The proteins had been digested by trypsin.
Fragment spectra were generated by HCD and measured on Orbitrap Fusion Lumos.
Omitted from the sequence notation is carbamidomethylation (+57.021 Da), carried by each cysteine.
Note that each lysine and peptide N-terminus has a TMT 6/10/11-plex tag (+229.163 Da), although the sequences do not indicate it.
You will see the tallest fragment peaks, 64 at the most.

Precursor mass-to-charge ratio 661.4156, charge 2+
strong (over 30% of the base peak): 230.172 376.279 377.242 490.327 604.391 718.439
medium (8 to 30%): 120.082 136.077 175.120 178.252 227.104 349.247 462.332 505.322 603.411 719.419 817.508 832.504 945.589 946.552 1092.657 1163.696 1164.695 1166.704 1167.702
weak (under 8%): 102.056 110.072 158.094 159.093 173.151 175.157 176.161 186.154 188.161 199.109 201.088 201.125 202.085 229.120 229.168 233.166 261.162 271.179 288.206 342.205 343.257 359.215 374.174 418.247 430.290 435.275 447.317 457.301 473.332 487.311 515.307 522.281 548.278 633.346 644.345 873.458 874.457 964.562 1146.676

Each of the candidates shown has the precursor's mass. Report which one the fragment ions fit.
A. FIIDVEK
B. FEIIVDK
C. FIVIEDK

It is A, FIIDVEK. Matching the b and y ions to the spectrum gives 12 for A, 4 for B and 6 for C.

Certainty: near certain
Fragment annotation: E immonium at 102.056, F immonium at 120.082, internal ID-CO at 201.125, internal ID at 229.120, tag ion at 230.172, internal IID at 342.205, a1 at 349.247, y1 at 376.279, b1 at 377.242, a2 at 462.332, y2-H2O at 487.311, b2 at 490.327, y2 at 505.322, b3 at 603.411, y3 at 604.391, b4 at 718.439, y4 at 719.419, b5 at 817.508, y5 at 832.504, y6 at 945.589, b6 at 946.552